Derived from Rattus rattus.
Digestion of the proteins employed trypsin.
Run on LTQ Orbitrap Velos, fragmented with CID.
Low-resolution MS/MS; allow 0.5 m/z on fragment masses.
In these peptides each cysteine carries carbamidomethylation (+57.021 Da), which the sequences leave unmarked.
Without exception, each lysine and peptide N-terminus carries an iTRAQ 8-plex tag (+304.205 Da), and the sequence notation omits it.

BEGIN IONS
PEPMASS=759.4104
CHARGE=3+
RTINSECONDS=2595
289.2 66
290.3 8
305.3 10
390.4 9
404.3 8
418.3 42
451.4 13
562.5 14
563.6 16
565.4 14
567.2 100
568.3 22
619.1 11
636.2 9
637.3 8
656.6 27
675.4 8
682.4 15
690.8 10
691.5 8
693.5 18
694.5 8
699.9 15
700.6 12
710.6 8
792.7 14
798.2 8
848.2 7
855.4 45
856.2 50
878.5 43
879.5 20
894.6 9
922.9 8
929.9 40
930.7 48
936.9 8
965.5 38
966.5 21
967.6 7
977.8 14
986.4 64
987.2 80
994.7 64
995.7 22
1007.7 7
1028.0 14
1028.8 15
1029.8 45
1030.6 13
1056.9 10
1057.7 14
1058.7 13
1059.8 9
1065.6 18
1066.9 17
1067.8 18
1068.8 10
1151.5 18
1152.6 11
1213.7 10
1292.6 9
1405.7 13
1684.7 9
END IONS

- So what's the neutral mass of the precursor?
  The expression (m/z − 1.00728) × 3 evaluates to 2275.209 Da.

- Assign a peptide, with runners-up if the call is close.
  IFQKGESPVDYDGGR
ID confidence: almost certain, 99%
Next best: -

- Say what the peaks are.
  289.2 is y3, 390.4 is a1, 404.3 is y4, 418.3 is b1, 563.6 is b4 2+, 565.4 is b2, 567.2 is y5, 568.3 is y5 13C, 656.6 is b6 2+, 675.4 is b3-H2O, 682.4 is y6, 693.5 is b3, 694.5 is b3 13C, 699.9 is b7 2+, 792.7 is y12 2+, 798.2 is b9 2+, 848.2 is y13-NH3 2+, 855.4 is b10 2+, 878.5 is y8, 879.5 is y8 13C, 929.9 is y14 2+, 936.9 is b11 2+, 965.5 is y9, 966.5 is y9 13C, 994.7 is b12 2+, 1151.5 is y11, 1152.6 is y11 13C

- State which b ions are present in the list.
  b1, b2, b3, b4, b6, b7, b9, b10, b11 and b12.